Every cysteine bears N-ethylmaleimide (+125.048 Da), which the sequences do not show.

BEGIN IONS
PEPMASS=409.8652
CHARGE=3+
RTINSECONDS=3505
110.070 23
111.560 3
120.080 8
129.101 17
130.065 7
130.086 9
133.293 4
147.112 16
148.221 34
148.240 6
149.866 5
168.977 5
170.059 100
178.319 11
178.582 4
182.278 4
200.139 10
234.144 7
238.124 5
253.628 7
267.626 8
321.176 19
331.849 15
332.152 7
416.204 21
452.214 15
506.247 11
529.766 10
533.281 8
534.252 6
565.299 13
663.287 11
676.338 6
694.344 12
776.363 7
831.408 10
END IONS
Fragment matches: y1 (147.112) | y2 (234.144) | y3 (321.176) | y4 (452.214) | y5 (565.299) | y6 (694.344) | y7 (831.408) | y7^2 (416.204) | b4 (534.252) | b4^2 (267.626) | b5 (663.287) | b5^2 (332.152) | b6 (776.363) | y1-H2O (129.101) | y1-NH3 (130.086) | y6-H2O (676.338) | a4 (506.247) | imm. H (110.070)
Interpretation: WN[-17.0265]LHELMSSK
Estimated confidence: likely
Neutral mass: 1226.574 Da

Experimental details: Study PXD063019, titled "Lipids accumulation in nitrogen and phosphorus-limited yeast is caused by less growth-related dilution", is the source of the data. The study's record names Yarrowia lipolytica and Rhodotorula toruloides. Conditions of this sample: strain: IFO0880; material: cells; method: label-free data-dependent acquisition, Orbitrap Fusion Lumos. Proteins were cut into peptides with trypsin. Fragmentation technique: HCD.